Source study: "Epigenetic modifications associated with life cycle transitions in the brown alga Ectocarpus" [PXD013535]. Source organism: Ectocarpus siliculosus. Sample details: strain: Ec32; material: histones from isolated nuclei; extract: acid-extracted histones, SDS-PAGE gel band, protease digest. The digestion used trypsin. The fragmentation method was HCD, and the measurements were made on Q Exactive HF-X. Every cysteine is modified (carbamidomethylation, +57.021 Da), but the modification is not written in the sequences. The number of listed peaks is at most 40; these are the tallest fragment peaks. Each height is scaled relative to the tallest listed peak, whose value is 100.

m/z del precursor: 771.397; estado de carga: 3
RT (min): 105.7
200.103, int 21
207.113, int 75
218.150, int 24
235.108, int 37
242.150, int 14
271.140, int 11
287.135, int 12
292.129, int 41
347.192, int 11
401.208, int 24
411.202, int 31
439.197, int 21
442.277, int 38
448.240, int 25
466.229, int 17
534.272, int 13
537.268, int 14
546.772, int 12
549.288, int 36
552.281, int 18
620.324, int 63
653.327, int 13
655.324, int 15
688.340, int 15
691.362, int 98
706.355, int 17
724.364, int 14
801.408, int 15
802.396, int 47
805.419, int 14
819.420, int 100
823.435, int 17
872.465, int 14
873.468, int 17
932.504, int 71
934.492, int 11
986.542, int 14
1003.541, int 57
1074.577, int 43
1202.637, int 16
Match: SFGFLTAVESAQAAIQAATTEAK
ID confidence: 99%
Modifications: none; Calculated mass: 2311.1696 Da; Explained intensity: 86%; Bonds covered: 18 of 22; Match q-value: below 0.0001; Protein: Pyrophosphate-dependent phosphofructose kinase (Esi_0216_0030, D7FRM0); Species: Ectocarpus siliculosus
Peak labels:
200.103, int 21 [int. AQ]
207.113, int 75 [a2]
218.150, int 24 [y2]
235.108, int 37 [b2]
242.150, int 14 [int. IQ]
271.140, int 11 [int. AQA]
287.135, int 12 [int. SAQ]
292.129, int 41 [b3]
347.192, int 11 [y3]
401.208, int 24 [y8-H2O 2+]
411.202, int 31 [a4]
439.197, int 21 [b4]
442.277, int 38 [unassigned]
448.240, int 25 [y4]
466.229, int 17 [unassigned]
534.272, int 13 [b5-H2O]
537.268, int 14 [unassigned]
546.772, int 12 [unassigned]
549.288, int 36 [y5]
552.281, int 18 [b5]
620.324, int 63 [y6]
653.327, int 13 [b6]
655.324, int 15 [unassigned]
688.340, int 15 [unassigned]
691.362, int 98 [y7]
706.355, int 17 [b7-H2O]
724.364, int 14 [b7]
801.408, int 15 [y8-H2O]
802.396, int 47 [y8-NH3]
805.419, int 14 [b8-H2O]
819.420, int 100 [y8]
823.435, int 17 [b8]
872.465, int 14 [unassigned]
873.468, int 17 [unassigned]
932.504, int 71 [y9]
934.492, int 11 [unassigned]
986.542, int 14 [unassigned]
1003.541, int 57 [y10]
1074.577, int 43 [y11]
1202.637, int 16 [y12]